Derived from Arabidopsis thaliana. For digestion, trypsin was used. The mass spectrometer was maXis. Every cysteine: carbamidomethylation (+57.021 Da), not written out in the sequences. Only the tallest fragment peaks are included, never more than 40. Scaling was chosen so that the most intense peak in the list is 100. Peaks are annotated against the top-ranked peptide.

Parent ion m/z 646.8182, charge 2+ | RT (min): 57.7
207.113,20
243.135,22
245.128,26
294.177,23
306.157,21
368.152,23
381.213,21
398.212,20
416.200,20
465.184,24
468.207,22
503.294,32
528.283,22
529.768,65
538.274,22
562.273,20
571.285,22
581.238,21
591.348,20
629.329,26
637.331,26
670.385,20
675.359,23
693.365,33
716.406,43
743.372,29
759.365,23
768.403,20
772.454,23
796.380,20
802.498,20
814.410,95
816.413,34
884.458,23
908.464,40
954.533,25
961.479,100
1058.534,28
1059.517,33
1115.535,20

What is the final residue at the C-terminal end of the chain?
The residue is lysine (K).

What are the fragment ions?
y_3+ +SFK 381.213 | y_4+ +F 528.283 | y_5+ +T 629.329 | y_6+ +N 743.372 | y_7+ +A 814.410 | y_8+ +F 961.479 | y_9+ +P 1058.534 | y_9++ 529.768 | a_2+ 207.113

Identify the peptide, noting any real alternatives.
SFPFANTFSFK (confidence 0.99)

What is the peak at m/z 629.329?
What appears at m/z 629.329 is y_5+, namely the last 5 residues (TFSFK), charge 1+.

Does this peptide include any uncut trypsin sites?
No site was missed.

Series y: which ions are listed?
y3, y4, y5, y6, y7, y8 and y9.

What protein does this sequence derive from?
CBS domain-containing protein CBSCBSPB1 (CBSCBSPB1, Q9FMV3), residues 398 to 408 (other genes whose proteins hold it: 1).